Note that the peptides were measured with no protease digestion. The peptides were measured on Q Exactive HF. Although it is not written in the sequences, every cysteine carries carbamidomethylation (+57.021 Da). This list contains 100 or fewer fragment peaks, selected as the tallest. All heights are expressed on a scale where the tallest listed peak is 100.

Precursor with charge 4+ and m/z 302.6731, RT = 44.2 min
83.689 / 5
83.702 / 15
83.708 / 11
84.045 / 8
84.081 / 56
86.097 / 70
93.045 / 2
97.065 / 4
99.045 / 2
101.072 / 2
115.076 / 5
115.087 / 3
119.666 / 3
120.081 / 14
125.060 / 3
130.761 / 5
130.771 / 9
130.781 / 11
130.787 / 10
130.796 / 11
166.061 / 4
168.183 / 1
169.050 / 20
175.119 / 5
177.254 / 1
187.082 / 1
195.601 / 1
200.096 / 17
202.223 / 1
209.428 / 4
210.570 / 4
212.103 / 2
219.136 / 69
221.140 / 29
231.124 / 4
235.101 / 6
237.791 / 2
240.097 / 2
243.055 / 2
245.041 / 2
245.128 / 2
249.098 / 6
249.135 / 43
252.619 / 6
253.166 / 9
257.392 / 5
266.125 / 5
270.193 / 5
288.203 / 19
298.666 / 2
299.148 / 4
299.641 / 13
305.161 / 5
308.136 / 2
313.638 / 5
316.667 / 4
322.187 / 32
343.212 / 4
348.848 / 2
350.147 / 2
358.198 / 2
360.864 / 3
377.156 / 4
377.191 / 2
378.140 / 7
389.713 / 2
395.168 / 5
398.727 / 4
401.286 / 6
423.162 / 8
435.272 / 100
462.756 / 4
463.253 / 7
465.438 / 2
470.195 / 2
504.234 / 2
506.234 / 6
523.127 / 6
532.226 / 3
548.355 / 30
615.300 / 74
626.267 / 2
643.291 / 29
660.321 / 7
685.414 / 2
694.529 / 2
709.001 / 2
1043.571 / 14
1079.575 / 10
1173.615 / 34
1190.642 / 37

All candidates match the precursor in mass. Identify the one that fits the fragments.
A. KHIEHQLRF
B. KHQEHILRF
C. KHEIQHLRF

Answer: B
b and y ions matched to peaks: 3 for A, 7 for B and 3 for C.

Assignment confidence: very high, 99%
Fragment ions:
  322.19 y2
  435.27 y3
  548.36 y4
  685.41 y5
  343.21 y5++
  1079.58 y8
  660.32 b5
  305.16 y2-NH3
  398.73 y6-H2O++
  462.76 y7-H2O++
  463.25 y7-NH3++
  249.14 b2-NH3
  377.19 b3-NH3
  506.23 b4-NH3
  643.29 b5-NH3
  377.16 int(HQE-H2O)
  395.17 int(HQE)
  532.23 int(HQEH)
  84.05 imm. E-H2O
  84.08 imm. K-NH3
  86.10 imm. L/I
  101.07 imm. Q
  120.08 imm. F